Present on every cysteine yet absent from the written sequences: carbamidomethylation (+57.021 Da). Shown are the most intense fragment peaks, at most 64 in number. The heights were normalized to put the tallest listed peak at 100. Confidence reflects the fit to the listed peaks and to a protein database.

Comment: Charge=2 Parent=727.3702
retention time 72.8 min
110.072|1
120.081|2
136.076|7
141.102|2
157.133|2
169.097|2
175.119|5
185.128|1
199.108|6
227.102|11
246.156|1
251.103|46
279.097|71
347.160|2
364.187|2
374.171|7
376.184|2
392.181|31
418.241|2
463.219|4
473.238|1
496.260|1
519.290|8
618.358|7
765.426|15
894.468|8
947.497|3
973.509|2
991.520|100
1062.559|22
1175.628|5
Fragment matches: 175.119 (y1); 246.156 (y2); 418.241 (y4); 519.290 (y5); 618.358 (y6); 765.426 (y7); 894.468 (y8); 991.520 (y9); 496.260 (y9++); 1062.559 (y10); 279.097 (b2); 392.181 (b3); 463.219 (b4); 973.509 (y9-H2O); 374.171 (b3-H2O); 251.103 (a2); 364.187 (a3); 141.102 (internal AP-CO); 157.133 (internal LA-CO); 169.097 (internal AP); 185.128 (internal LA); 199.108 (internal PE-CO); 227.102 (internal PE); 376.184 (internal EFV); 473.238 (internal PEFV); 120.081 (immonium F); 136.076 (immonium Y)
Putative peptide: DYLAPEFVTATAR (99%)
Elemental formula: C66H100N16O21 | Calculated mass: 1452.7249 Da | Matched intensity: 97% | Bonds covered: 10 of 12 | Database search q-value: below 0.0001 | Precursor neutral mass: 1452.726 Da | Order taken from the database: D1-Y2, A10-T11

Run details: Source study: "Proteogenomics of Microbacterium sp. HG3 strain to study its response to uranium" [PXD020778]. The biological material was derived from Microbacterium sp. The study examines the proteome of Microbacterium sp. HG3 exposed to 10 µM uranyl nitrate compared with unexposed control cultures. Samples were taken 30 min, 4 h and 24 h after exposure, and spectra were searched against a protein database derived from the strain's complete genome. Conditions of this sample: strain: HG3. Digest: trypsin. Note that the instrument was Q Exactive HF.